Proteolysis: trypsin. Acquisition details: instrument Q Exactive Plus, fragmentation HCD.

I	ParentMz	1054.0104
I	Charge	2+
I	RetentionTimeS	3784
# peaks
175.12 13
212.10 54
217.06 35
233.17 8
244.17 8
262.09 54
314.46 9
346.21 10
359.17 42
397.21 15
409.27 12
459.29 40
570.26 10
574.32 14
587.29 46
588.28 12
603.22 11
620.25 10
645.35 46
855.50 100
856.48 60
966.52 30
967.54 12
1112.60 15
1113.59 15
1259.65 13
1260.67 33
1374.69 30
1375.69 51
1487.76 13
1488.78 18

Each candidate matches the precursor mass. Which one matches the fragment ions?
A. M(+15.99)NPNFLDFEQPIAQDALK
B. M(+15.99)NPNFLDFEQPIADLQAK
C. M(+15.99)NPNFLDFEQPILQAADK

Pick B, M(+15.99)NPNFLDFEQPIADLQAK.

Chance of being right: 99%
Peak identities:
* 855.50 = y8
* 212.10 = internal-NP
* 262.09 = b2
* 645.35 = y6
* 587.29 = internal-PNFLD
* 359.17 = internal-PNF
* 459.29 = y4
* 1374.69 = y12
* 966.52 = y9-NH3
* 397.21 = internal-PIAD
* 1113.59 = y10 M+1
* 1112.60 = y10
* 574.32 = y5
* 1487.76 = y13
* 1259.65 = y11
* 603.22 = b5-NH3
* 346.21 = y3
* 620.25 = b5